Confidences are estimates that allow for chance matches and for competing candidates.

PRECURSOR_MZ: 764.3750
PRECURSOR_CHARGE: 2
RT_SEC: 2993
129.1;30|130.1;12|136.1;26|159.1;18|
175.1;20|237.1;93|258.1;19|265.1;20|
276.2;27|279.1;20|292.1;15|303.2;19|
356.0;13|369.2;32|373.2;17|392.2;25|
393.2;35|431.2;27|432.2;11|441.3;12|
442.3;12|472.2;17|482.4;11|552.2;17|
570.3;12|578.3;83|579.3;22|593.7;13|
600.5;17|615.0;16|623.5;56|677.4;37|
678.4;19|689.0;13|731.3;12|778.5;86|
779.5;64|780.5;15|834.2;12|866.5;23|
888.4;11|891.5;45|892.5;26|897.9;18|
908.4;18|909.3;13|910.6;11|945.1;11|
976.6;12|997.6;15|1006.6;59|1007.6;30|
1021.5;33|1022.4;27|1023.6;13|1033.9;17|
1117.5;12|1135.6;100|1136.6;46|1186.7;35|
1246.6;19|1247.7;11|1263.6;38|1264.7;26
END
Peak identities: y1 = 175.1 | y2 = 303.2 | y3 = 431.2 | y4 = 578.3 | y5 = 677.4 | y6 = 778.5 | y7 = 891.5 | y8 = 1006.6 | y9 = 1135.6 | y10 = 1263.6 | b2 = 265.1 | b3 = 393.2 | y9-H2O = 1117.5 | y10-NH3 = 1246.6 | a2 = 237.1 | Y immonium = 136.1 | y4 13C = 579.3 | y5 13C = 678.4 | y7 13C = 892.5 | y8 13C = 1007.6 | y9 13C = 1136.6 | y10-NH3 13C = 1247.7 | y10 13C = 1264.7
ID: TYQEDLTVFQQR
How sure: firm, 99%
PTMs: none
Chemical formula: C67H102N18O23
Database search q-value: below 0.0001
Source protein: Pericentrin (Pcnt, P48725)
Measured neutral mass: 1526.735 Da

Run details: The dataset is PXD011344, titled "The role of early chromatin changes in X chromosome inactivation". Species sampled: Mus musculus. The sample: strain: TX1072 female embryonic stem cell line or derived clone; material: embryonic stem cell nuclear extract; extract: anti-FLAG immunoprecipitation, on-bead digest. Proteins were cut into peptides with trypsin. MS2 spectra: HCD, acquired on Orbitrap Fusion. The fragment scans are low resolution (about ±0.5 m/z).